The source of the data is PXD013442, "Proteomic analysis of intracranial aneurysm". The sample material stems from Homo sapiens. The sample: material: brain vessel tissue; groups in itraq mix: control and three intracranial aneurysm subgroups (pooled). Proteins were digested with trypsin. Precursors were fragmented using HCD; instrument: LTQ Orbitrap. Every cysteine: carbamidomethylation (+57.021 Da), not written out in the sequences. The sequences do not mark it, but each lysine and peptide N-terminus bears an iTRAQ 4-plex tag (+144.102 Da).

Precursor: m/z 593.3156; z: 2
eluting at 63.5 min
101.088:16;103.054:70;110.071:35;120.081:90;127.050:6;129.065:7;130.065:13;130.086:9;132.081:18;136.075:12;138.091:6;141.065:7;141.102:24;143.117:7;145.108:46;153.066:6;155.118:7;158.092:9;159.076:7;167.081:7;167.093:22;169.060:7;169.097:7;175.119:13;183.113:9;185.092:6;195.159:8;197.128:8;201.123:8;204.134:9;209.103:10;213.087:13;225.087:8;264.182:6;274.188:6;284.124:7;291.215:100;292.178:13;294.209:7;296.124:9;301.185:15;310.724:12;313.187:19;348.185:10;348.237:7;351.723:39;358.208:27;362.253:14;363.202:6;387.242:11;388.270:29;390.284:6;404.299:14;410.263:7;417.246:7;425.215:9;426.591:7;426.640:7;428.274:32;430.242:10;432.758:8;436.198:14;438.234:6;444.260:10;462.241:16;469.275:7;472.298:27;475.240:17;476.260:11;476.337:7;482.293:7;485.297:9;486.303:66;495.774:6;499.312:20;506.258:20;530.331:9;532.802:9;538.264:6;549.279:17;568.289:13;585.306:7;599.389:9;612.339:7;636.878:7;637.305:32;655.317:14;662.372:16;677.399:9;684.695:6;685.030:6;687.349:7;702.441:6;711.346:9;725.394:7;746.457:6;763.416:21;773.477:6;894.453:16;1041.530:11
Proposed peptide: FMTILCTR [99%]
Mods: only the fixed ones | Elemental formula: C49[13C]3H88N13[15N]O13S2 | Precursor mass error: -0.1 ppm | Intensity explained: 19% | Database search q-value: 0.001 | Source protein: Annexin A6 (ANXA6, P08133) | Protein's organism: Homo sapiens | Measured neutral mass: 1184.617 Da | Residues whose order the peaks leave open: C6-T7
Assignments:
m/z 175.119: y1
m/z 436.198: y3
m/z 549.279: y4
m/z 662.372: y5
m/z 763.416: y6
m/z 894.453: y7
m/z 292.178: b1
m/z 158.092: y1-NH3
m/z 506.258: b3-H2O
m/z 264.182: a1
m/z 120.081: immonium F
m/z 145.108: whole tag